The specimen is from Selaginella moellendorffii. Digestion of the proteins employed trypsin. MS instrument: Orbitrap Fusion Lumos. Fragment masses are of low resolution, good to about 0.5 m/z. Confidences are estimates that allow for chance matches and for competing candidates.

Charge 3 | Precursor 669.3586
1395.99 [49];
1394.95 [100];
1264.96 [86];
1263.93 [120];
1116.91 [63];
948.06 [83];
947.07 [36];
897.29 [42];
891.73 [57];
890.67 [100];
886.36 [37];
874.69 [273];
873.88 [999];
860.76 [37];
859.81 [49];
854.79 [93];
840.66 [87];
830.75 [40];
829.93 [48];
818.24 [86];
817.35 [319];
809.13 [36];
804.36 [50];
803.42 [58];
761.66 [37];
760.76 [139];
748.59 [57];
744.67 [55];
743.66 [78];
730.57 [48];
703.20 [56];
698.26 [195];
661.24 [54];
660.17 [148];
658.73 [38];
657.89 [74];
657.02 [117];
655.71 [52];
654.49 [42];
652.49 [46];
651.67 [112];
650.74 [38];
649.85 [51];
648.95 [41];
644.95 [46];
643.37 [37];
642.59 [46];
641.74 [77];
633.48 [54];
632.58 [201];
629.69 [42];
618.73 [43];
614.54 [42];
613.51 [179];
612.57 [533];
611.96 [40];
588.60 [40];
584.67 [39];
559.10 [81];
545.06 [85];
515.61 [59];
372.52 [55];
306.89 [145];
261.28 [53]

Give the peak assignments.
m/z 515.61: y4
m/z 612.57: y5
m/z 306.89: y5^2
m/z 743.66: y6
m/z 372.52: y6^2
m/z 890.67: y7
m/z 703.20: y11^2
m/z 760.76: y12^2
m/z 817.35: y13^2
m/z 873.88: y14^2
m/z 261.28: b2
m/z 1116.91: b9
m/z 559.10: b9^2
m/z 1263.93: b10
m/z 632.58: b10^2
m/z 1394.95: b11
m/z 698.26: b11^2
m/z 859.81: b14^2
m/z 613.51: y5 iso1
m/z 891.73: y7 iso1
m/z 1264.96: b10 iso1
m/z 1395.99: b11 iso1

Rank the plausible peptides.
LFIIDYHDVFMPLINR
Assignment confidence: 99%